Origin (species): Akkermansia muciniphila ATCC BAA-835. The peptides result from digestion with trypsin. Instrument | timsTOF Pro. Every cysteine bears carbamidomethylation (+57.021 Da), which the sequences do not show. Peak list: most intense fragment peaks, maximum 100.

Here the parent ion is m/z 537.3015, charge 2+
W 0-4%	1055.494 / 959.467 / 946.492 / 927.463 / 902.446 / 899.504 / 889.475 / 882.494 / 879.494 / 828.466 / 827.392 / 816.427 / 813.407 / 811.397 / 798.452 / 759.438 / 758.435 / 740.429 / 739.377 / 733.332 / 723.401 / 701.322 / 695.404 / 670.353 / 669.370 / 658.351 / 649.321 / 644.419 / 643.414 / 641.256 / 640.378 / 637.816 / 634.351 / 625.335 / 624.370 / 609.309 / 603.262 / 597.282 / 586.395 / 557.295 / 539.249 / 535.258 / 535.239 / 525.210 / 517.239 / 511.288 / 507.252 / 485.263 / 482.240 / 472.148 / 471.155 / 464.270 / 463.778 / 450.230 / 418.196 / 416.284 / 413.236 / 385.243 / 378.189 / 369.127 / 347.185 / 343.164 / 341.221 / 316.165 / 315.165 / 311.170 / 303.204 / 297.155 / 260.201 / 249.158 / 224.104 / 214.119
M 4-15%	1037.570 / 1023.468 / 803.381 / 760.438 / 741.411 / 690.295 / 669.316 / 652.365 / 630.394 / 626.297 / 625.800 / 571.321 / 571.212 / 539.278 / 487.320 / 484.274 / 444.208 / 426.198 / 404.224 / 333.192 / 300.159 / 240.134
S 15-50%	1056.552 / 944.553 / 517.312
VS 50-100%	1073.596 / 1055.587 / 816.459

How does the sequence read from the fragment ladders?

With a charge of 2+, the precursor at m/z 537.3015 amounts to 1072.588 Da as a neutral molecule.

The y series is read from the C-terminus and starts from water plus a proton (19.018):
y2 333.192: +314.174 = maybe K + W; order not shown
y3 404.224: +71.032 = A
y4 517.312: +113.088 = L/I
y5 630.394: +113.082 = L/I
y6 759.438: +129.044 = E
y7 816.459: +57.021 = G
y8 944.553: +128.094 = K
From the last y ion to the intact peptide (MH+): 129.04 = E

Series: b; read from: N-terminus; start: a proton (1.007):
b? 315.165: +314.158 = maybe K + W, or Q + W; order not shown
b? 444.208: +129.043 = E
b? 557.295: +113.087 = L/I
b? 741.411: +184.116 = maybe A + L/I; order not shown
The whole peptide (MH+ - H2O) lies 314.17 above the last b ion, matching maybe K + W; order not shown

These steps get as far as EKGELLA[314.174 Da], leaving the gaps open. Each L may be isoleucine.

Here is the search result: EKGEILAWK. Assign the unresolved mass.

Gap 314.174 -> WK (314.174)
Calculated mass 1072.592 Da; observed 1072.588 Da.

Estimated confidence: 99%
Assigned peaks: {"b2-18": 240.134, "b3-18": 297.155, "b3": 315.165, "y2-17": 316.165, "y2": 333.192, "y3": 404.224, "int(GEIL)": 413.236, "b4-18": 426.198, "b4": 444.208, "y8-18^2": 463.778, "y8-17^2": 464.270, "y4": 517.312, "b5-18": 539.278, "b5": 557.295, "y5": 630.394, "b6-18": 652.365, "b7-18": 723.401, "b7": 741.411, "y6": 759.438, "y7-18": 798.452, "y7": 816.459, "y8": 944.553, "parent": 1073.596}
Likely interfering peptide: QGMDGVAIGVK (2+, m/z 537.78): y3 303.204, y4 416.284, y5 487.320, y6 586.395, y7 643.414, y8 758.435, y9 889.475